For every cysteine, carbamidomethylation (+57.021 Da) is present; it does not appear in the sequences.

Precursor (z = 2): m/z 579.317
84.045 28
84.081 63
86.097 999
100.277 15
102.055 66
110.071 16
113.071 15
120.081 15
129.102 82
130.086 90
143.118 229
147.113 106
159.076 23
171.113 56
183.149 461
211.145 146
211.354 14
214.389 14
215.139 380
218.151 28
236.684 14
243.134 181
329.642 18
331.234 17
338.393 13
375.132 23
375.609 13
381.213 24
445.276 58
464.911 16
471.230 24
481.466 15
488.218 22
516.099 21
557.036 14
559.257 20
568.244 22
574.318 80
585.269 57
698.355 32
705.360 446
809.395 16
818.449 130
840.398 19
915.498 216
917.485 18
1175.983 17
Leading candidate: IEPIMENLAK - very strong
PTMs: none; Backbone bonds with an ion: 8 of 9
Annotation: E-H2O immonium at 84.045, K-NH3 immonium at 84.081, L/I immonium at 86.097, E immonium at 102.055, y1-H2O at 129.102, y1-NH3 at 130.086, y1 at 147.113, int PI-CO at 183.149, int PI at 211.145, a2 at 215.139, y2 at 218.151, b2 at 243.134, y3 at 331.234, int MEN at 375.132, y4 at 445.276, int EPIM at 471.230, int IMEN at 488.218, y5 at 574.318, int PIMEN at 585.269, int PIMENL at 698.355, y6 at 705.360, b7-H2O at 809.395, y7 at 818.449, y8 at 915.498

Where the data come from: Experimental condition: organism: Helicobacter pylori. Proteins were digested with trypsin.